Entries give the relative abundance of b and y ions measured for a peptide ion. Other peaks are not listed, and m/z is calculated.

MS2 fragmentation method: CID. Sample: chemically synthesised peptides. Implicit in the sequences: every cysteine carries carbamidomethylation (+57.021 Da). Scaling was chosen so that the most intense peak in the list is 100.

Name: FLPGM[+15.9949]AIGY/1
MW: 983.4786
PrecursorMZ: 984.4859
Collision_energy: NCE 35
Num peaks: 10
352.187 1 y3
358.213 1 b3
415.234 1 b4
562.269 7 b5
627.281 1 y6
633.307 30 b6
724.333 95 y7
746.391 100 b7
803.412 32 b8
837.417 2 y8

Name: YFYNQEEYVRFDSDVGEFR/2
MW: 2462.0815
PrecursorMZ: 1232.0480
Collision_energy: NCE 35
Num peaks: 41
451.230 1 y3
474.202 1 b3
508.251 4 y4
536.241 1 y9 2+
588.245 1 b4
607.320 100 y5
614.291 1 y10 2+
716.304 1 b5
722.347 3 y6
745.357 5 y12 2+
770.349 1 b11 2+
809.379 76 y7
845.346 1 b6
871.378 1 b13 2+
874.400 2 y14 2+
924.406 7 y8
928.892 1 b14 2+
938.429 3 y15 2+
974.389 1 b7
978.426 2 b15 2+
995.451 4 y16 2+
1006.937 1 b16 2+
1071.458 12 b17 2+
1071.474 12 y9
1076.982 4 y17 2+
1137.452 1 b8
1144.992 1 b18 2+
1150.516 3 y18 2+
1236.521 1 b9
1326.644 1 y11
1392.622 8 b10
1489.707 5 y12
1539.690 4 b11
1618.750 3 y13
1654.717 92 b12
1741.749 3 b13
1747.792 1 y14
1856.776 81 b14
1875.851 1 y15
1955.845 3 b15
1989.894 1 y16

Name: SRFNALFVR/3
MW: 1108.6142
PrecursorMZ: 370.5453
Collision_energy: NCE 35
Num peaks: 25
137.597 1 y2 2+
175.119 1 y1
196.108 1 b3 2+
211.132 11 y3 2+
244.140 1 b2
253.130 1 b4 2+
267.674 15 y4 2+
274.187 16 y2
288.648 14 b5 2+
303.192 1 y5 2+
345.190 73 b6 2+
360.214 1 y6 2+
391.209 1 b3
418.724 7 b7 2+
421.256 100 y3
433.748 1 y7 2+
468.259 1 b8 2+
505.252 2 b4
511.798 1 y8 2+
534.340 14 y4
576.289 28 b5
605.377 1 y5
689.373 4 b6
719.420 1 y6
836.441 1 b7

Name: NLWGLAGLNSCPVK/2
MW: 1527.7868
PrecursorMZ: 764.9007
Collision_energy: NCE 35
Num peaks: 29
228.134 2 b2
246.181 7 y2
343.234 34 y3
409.215 4 y7 2+
414.214 21 b3
437.726 6 y8 2+
471.235 14 b4
473.245 3 y9 2+
503.265 31 y4
558.298 7 y11 2+
584.319 29 b5
590.297 27 y5
651.337 100 y12 2+
655.356 30 b6
704.340 46 y6
707.879 17 y13 2+
712.378 23 b7
817.424 13 y7
825.462 14 b8
874.445 100 y8
939.505 21 b9
945.482 80 y9
1026.537 26 b10
1058.566 12 y10
1115.588 54 y11
1186.567 26 b11
1283.620 6 b12
1301.667 24 y12
1382.688 47 b13

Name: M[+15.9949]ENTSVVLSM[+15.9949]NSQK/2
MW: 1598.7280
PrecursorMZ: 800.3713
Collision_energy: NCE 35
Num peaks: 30
275.171 3 y2
277.085 4 b2
362.203 4 y3
391.128 7 b3
412.203 1 y7 2+
461.737 1 y8 2+
476.246 9 y4
492.176 11 b4
511.271 1 y9 2+
579.208 7 b5
605.311 2 y11 2+
623.282 20 y5
662.332 8 y12 2+
678.276 18 b6
710.314 100 y6
726.854 6 y13 2+
777.345 32 b7
823.398 83 y7
890.429 20 b8
922.466 100 y8
977.461 6 b9
1021.535 29 y9
1108.567 29 y10
1124.496 3 b10
1209.614 11 y11
1238.539 3 b11
1323.657 8 y12
1325.571 5 b12
1452.700 3 y13
1453.630 7 b13